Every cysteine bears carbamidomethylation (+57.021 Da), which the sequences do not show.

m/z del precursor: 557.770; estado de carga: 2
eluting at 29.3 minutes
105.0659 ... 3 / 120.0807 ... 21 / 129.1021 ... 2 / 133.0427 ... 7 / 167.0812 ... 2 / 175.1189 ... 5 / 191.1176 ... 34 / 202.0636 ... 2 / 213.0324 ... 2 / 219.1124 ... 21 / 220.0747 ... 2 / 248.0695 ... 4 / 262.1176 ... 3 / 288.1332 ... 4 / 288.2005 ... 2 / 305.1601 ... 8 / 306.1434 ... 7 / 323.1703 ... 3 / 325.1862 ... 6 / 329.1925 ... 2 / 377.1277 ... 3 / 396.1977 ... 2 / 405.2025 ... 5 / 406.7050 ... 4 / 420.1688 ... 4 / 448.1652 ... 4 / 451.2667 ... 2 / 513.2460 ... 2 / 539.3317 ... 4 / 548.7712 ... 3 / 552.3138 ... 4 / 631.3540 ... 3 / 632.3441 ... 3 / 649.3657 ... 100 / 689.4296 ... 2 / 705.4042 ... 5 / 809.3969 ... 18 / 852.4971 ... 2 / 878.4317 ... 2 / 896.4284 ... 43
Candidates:
1. AFSCPTYLR (prob. 99%)
Matched intensity: 84% | Bonds covered: 7 of 8 | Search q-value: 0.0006 | Precursor neutral mass: 1113.525 Da
Annotation:
* 649.3657 = y5
* 896.4284 = y7
* 191.1176 = a2
* 120.0807 = imm F
* 219.1124 = b2
* 809.3969 = y6
* 133.0427 = imm C(cam)
* 306.1434 = b3
* 325.1862 = y5++
* 405.2025 = y6++
* 175.1189 = y1
* 288.1332 = b3-H2O
* 552.3138 = y4
* 448.1652 = b4-H2O
* 248.0695 = SC internal
* 632.3441 = y5-NH3
* 631.3540 = y5-H2O
* 451.2667 = y3
* 513.2460 = y8-H2O++
* 220.0747 = SC-CO internal
* 288.2005 = y2
* 396.1977 = y6-H2O++

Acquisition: The sample: run type: standard; material: synthetic tryptic peptide pool. Fragmentation by HCD; spectra measured on Orbitrap Fusion ETD. Origin: chemical peptide synthesis.